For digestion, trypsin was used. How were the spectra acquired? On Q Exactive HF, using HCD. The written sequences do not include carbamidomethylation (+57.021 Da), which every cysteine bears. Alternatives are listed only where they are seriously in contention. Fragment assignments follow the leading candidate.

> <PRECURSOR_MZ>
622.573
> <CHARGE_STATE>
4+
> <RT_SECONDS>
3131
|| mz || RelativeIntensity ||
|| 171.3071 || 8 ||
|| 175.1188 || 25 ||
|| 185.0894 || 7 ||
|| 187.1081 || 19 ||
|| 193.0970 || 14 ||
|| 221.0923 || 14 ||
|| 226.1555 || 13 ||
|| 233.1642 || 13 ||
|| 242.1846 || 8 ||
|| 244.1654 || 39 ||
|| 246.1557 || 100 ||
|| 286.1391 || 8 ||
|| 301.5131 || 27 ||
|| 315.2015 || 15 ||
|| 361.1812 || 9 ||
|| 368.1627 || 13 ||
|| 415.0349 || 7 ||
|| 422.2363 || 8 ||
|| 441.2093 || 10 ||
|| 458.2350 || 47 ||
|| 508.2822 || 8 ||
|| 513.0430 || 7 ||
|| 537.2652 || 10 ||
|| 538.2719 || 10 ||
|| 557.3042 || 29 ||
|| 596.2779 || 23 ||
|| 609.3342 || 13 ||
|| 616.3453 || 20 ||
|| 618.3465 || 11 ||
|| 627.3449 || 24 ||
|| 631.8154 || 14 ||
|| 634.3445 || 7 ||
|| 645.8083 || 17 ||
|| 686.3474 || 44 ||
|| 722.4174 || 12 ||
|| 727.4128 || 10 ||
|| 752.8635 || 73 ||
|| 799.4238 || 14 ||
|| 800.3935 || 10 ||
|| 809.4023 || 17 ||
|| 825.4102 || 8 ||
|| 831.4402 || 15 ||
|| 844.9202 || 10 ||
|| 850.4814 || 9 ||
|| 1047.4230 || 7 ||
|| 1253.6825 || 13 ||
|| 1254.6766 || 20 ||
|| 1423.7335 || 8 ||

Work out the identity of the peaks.
175.1188: y(1)
233.1642: a(2)
246.1557: y(2)
361.1812: y(3)
441.2093: y(4)-NH3
458.2350: y(4)
557.3042: y(5)
596.2779: b(12) 2+
645.8083: b(13) 2+
686.3474: y(6)
752.8635: b(15) 2+
799.4238: y(7)
800.3935: b(16)-H2O 2+
809.4023: b(16) 2+
825.4102: b(8)
844.9202: b(17) 2+

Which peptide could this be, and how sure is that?
FLADHVAAHGDGVVDLAIEVPDAR
Confidence: 0.99